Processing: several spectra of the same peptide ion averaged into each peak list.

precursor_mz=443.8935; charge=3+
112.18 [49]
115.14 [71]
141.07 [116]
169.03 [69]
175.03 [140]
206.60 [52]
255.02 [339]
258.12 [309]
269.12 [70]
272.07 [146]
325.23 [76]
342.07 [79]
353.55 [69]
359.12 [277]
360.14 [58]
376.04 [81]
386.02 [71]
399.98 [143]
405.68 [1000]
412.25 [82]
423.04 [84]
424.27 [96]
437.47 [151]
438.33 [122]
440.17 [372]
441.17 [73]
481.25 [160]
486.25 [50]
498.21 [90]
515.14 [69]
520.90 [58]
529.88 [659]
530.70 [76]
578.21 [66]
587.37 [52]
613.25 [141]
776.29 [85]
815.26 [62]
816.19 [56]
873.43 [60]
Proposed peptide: DRPAPYDRPSR
Conf.: confident, 99%
Runners-up: -
Modifications: none; Elemental formula: C56H88N20O18; Calculated mass: 1328.6585 Da; Share of listed intensity explained: 77%; Bonds covered: 8 of 10; Order taken from the database: Y6-D7, P9-S10
What each peak is:
175.03	y1
359.12	y3
515.14	y4
258.12	y4++
481.25	y8++
529.88	y9++
353.55	y9+++
405.68	y10+++
272.07	b2
440.17	b4
269.12	b5++
815.26	b7
486.25	b8++
578.21	b10++
498.21	y4-NH3
613.25	y5-NH3
776.29	y6-NH3
873.43	y7-NH3
520.90	y9-H2O++
255.02	b2-NH3
423.04	b4-NH3
412.25	a4
360.14	y3 M+1
441.17	b4 M+1

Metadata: Material from Zea mays was analysed. For these spectra the fragmentation method was HCD. Fragment tolerance: 0.5 m/z.